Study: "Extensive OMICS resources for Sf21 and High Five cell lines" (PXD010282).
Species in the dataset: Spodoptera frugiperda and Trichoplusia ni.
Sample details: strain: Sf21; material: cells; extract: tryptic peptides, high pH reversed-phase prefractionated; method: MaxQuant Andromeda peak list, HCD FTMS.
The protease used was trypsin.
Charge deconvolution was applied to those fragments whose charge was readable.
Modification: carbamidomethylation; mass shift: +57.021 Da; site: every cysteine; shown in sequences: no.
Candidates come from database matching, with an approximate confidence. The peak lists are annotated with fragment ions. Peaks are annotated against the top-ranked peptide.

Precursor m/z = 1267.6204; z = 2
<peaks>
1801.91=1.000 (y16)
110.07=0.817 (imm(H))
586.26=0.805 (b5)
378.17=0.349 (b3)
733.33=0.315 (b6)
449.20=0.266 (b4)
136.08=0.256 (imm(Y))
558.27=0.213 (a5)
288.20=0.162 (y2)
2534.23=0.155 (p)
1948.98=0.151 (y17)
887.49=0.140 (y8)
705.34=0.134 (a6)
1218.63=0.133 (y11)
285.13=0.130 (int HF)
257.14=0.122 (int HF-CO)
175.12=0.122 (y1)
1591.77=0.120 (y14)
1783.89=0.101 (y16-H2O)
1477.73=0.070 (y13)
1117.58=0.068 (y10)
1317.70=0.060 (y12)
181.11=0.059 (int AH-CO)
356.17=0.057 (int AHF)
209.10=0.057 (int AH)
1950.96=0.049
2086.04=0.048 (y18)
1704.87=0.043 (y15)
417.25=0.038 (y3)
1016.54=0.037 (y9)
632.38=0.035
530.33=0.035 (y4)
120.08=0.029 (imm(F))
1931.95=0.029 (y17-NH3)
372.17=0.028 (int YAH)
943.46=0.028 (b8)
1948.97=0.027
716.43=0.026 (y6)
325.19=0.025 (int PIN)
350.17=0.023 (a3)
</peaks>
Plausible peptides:
1. [+27.9949]-SVYAHFPINCVTTEGNSVIEIR [strong]
Chemical formula: C111H172N30O36S | Calculated monoisotopic mass: 2533.2271 Da | Precursor mass error: -0.3 ppm | Bond coverage: 17 of 21 | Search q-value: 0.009 | Protein: Large ribosomal subunit protein uL6 (RpL9, Q963B7) | Observed mass: 2533.226 Da | Residues whose order the peaks leave open: S1-Y3, G15-N16, S17-V18